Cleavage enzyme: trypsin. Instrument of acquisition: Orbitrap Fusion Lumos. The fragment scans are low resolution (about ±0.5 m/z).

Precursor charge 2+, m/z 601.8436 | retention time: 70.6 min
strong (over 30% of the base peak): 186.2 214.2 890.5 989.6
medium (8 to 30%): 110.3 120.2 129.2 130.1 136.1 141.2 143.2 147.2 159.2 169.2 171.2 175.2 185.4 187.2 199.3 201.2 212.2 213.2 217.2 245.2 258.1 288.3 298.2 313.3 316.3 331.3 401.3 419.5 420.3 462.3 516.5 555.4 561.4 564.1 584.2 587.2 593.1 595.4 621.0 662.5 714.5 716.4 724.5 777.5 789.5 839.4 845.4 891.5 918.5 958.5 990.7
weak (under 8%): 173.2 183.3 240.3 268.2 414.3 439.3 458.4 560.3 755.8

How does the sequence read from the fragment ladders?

Since the precursor at m/z 601.8436 has charge 2+, its neutral mass is 1201.673 Da.

y ions read from the C-terminal end; the starting point is water plus a proton (19.018):
y1 147.2: +128.2 = K/Q
y3 331.3: +184.1 = a gap that may be A + L/I, or P + S (this step gives no order)
y4 462.3: +131.0 = M
y5 561.4: +99.1 = V
y6 662.5: +101.1 = T
y7 777.5: +115.0 = D
y8 890.5: +113.0 = L/I
y9 989.6: +99.1 = V
Last y ion to whole peptide (MH+): 213.1 = a gap that may be G + R, or N + V (this step gives no order)

b ions: N-terminus first, starting mass one proton (1.007):
b2 214.2: +213.2 = a gap that may be G + R, or N + V (this step gives no order)
b3 313.3: +99.1 = V

Combined: [gap 213.2]VLDTVM[gap 184.1](K/Q). These steps give only the mass of each gap. Read L as L or I.

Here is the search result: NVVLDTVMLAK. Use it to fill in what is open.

NV accounts for the 213.2 gap (calc. 213.111).
LA accounts for the 184.1 gap (calc. 184.121).
Whole peptide: calculated 1201.674 Da, measured 1201.673.

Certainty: 99%
Annotation: 129.2: y1-18 | 147.2: y1 | 186.2: a2 | 214.2: b2 | 313.3: b3 | 331.3: y3 | 462.3: y4 | 561.4: y5 | 593.1: parent-18^2 | 662.5: y6 | 724.5: b7-17 | 777.5: y7 | 890.5: y8 | 891.5: y8 M+1 | 989.6: y9 | 990.7: y9 M+1